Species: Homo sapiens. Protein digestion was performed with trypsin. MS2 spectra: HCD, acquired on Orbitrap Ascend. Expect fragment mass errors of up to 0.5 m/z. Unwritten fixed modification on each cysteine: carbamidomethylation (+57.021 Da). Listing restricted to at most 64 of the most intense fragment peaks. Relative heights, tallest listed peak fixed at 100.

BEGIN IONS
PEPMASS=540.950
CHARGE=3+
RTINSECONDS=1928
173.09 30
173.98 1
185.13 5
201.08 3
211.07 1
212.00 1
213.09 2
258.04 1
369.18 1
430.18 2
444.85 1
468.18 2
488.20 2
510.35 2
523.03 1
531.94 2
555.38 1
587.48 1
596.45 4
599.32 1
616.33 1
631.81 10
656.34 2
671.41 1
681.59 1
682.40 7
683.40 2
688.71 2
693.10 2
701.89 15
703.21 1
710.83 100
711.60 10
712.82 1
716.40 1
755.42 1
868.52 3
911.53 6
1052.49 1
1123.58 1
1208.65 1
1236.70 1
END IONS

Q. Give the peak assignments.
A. 185.13 y1 +R(+10) | 911.53 y9 | 596.45 y11^2 +NR(+10) | 631.81 y12^2 +A | 710.83 y14^2 +GT | 201.08 b2 +SI | 701.89 y14-H2O^2 | 173.09 a2

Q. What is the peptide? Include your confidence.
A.
  SIGTANR(+10)PMGAGEALR(+10) (prob. 0.99)

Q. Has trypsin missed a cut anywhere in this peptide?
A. No missed cleavages.

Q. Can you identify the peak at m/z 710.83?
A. Ion y14^2 is the peak at m/z 710.83: the last 14 residues (GTANRPMGAGEALR), charge 2+.

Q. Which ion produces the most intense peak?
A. m/z 710.83 is labelled y14^2, which refers to the last 14 residues (GTANRPMGAGEALR), charge 2+.

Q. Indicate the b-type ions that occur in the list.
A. b2.